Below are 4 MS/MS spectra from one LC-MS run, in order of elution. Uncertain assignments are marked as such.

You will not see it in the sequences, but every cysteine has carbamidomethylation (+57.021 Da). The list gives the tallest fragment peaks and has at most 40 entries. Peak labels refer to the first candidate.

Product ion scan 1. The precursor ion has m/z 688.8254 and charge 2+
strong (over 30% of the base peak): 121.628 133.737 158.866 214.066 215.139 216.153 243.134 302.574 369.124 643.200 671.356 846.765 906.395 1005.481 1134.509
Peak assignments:
y7 906.395
y8 1005.481
y9 1134.509
b2 243.134
a2 215.139
Suggested sequence: IEEVDEEEEKK - probable
Mods: none; Monoisotopic mass: 1375.6355 Da; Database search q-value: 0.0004; Source protein: Histidine kinase/HSP90-like ATPase domain-containing protein (ASPBRDRAFT_131464, A0A1L9UCE4); Species: Aspergillus brasiliensis; Residues the ladder does not order: I1-E2, D5-K11

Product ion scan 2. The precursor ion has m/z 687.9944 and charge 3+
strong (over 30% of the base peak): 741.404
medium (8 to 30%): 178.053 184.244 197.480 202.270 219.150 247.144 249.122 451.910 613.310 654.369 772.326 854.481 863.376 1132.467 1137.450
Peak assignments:
y5 654.369
y6 741.404
y7 854.481
b7 772.326
b10 1137.450
Suggested sequence: AFEHTADYDSAISGFFRK - probable
Mods: none; Monoisotopic mass: 2060.9592 Da; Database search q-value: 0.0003; Source protein: MGS-like domain-containing protein (ASPBRDRAFT_44222, A0A1L9UI06); Species: Aspergillus brasiliensis; Residues the ladder does not order: A1-D7, Y8-S10, G14-K18

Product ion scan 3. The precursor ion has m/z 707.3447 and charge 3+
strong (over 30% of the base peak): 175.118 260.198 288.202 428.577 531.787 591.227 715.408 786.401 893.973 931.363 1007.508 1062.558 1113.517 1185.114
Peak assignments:
y1 175.118
y2 288.202
y6 715.408
y8 1007.508
b10 1113.517
Suggested sequence: VDADREAQLDYEQLADLR - possible

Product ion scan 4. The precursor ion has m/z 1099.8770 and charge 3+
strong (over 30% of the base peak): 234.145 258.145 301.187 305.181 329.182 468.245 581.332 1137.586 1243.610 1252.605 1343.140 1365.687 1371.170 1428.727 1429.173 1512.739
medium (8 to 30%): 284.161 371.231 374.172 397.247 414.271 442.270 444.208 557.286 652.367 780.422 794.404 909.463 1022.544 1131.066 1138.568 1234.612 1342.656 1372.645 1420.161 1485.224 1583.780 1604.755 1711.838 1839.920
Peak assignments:
y2 234.145
y3 305.181
y4 468.245
y5 581.332
y6 652.367
y7 780.422
y9 1022.544
y10 1137.586
y11 1252.605
y12 1365.687
y13 1512.739
y14 1583.780
y15 1711.838
y16 1839.920
y22^2 1243.610
y24^2 1342.656
y25^2 1371.170
y27^2 1485.224
b4 329.182
b5 442.270
b6 557.286
b10 909.463
y11-H2O 1234.612
y26-NH3^2 1420.161
b9-H2O 794.404
a4 301.187
a5 414.271
internal SGL 258.145
internal SGLL 371.231
internal PEF 374.172
Suggested sequence: ASGLLDGPTPEFTGDKQAFIDDLEQALYASK - confident
Mods: none; Monoisotopic mass: 3296.6089 Da; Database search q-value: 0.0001; Source protein: 6-phosphogluconate dehydrogenase, decarboxylating (ASPBRDRAFT_70964, A0A1L9V0W5); Species: Aspergillus brasiliensis; Residues the ladder does not order: A1-L4, P8-T9, E11-D15, L23-E24, S30-K31

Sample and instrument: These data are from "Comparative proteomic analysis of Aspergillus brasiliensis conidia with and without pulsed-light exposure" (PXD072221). The sample analysed here came from Aspergillus brasiliensis CBS 101740. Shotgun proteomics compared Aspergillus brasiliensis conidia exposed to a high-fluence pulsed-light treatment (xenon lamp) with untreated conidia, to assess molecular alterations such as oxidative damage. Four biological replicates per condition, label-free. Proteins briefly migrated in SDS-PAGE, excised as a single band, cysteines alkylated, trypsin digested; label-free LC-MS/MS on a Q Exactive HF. Experimental condition: strain: CBS 101740; material: conidia; treatment: untreated control; dose: 0 J/cm2. Proteins were digested with trypsin. Instrument | Q Exactive HF.